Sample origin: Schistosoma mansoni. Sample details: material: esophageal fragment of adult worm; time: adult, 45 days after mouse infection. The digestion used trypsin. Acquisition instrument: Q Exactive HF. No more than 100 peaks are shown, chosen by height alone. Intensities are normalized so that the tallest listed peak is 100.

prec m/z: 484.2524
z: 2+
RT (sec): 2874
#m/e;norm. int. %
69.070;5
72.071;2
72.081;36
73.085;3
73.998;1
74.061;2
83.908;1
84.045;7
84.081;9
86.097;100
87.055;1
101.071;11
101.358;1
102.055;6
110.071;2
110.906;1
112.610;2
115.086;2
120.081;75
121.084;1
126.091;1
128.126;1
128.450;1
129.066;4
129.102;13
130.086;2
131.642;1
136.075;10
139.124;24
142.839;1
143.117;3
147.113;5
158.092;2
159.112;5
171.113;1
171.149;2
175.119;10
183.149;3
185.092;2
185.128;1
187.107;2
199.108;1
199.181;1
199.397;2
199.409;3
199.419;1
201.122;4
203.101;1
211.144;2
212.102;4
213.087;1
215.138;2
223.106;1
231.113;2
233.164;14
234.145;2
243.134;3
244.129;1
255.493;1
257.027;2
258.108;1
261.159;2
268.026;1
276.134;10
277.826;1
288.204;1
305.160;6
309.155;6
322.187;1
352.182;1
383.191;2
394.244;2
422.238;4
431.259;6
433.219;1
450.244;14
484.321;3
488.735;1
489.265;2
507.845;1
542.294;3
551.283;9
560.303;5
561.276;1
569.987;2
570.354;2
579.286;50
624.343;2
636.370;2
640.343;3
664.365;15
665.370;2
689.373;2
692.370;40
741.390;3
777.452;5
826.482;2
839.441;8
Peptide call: GAFIEQFR (prob. 99%)
Modifications: none
Formula: C45H66N12O12
Explained intensity: 58%
Bond coverage: 6 of 7
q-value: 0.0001
Protein match: Tubulin gamma chain (A0A3Q0KEB3)
Protein's organism: Schistosoma mansoni
Assigned peaks:
y1 +R 175.119
y2 +F 322.187
y3 +Q 450.244
y4 +E 579.286
y5 +I 692.370
y6 +F 839.441
b2 +GA 129.066
b3 +F 276.134
y1-NH3 158.092
y2-NH3 305.160
y3-NH3 433.219
y4-H2O 561.276
a2 101.071
int. IE-CO 215.138
int. FI-CO 233.164
int. IE 243.134
int. EQ 258.108
int. FI 261.159
immonium E-H2O 84.045
immonium L/I 86.097
immonium E 102.055
immonium F 120.081
immonium F+i 121.084